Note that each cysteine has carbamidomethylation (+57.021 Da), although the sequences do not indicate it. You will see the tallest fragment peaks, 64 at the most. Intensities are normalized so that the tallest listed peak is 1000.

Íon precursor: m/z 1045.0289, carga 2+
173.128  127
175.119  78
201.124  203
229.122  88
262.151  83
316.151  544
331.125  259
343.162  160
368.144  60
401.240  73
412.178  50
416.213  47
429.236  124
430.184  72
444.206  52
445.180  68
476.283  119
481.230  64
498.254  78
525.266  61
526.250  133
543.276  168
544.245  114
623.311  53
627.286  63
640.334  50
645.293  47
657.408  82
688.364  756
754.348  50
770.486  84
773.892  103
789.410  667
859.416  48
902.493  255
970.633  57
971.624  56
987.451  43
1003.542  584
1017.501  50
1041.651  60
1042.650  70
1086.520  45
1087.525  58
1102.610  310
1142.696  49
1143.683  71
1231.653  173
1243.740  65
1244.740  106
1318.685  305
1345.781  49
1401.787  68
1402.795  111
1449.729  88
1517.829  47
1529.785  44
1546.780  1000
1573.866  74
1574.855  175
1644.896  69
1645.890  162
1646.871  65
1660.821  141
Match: SLDLNPMSEVTLTPDTISR
Assignment confidence: near certain, 99%
Chemical formula: C88H149N23O33S
Precursor mass error: +1.1 ppm
Explained intensity: 72%
Annotated peaks:
- a2, 173.128
- y1, 175.119
- b2, 201.124
- y2, 262.151
- b3, 316.151
- internal DLN, 343.162
- a4, 401.240
- b4, 429.236
- y4, 476.283
- b5-H2O, 525.266
- b5-NH3, 526.250
- b5, 543.276
- internal PMSEV, 544.245
- b6, 640.334
- internal PMSEVT, 645.293
- y6, 688.364
- b7-NH3, 754.348
- y14++, 773.892
- y7, 789.410
- y8, 902.493
- b9, 987.451
- y9, 1003.542
- b10, 1086.520
- b10 iso1, 1087.525
- y10, 1102.610
- y11, 1231.653
- y12, 1318.685
- y13, 1449.729
- y14, 1546.780
- y15, 1660.821
Likely co-fragmented peptide: TNDIAGDGTTTATVLAQAIVR (2+, m/z 1044.55): b3 331.125, b4 444.206, y6 657.408, y7 770.486, y11 1142.696, y12 1243.740, y17 1644.896

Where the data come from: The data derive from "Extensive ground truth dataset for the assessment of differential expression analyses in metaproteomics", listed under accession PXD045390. The proteins had been digested by trypsin. Run on Orbitrap Exploris 480, fragmented with HCD.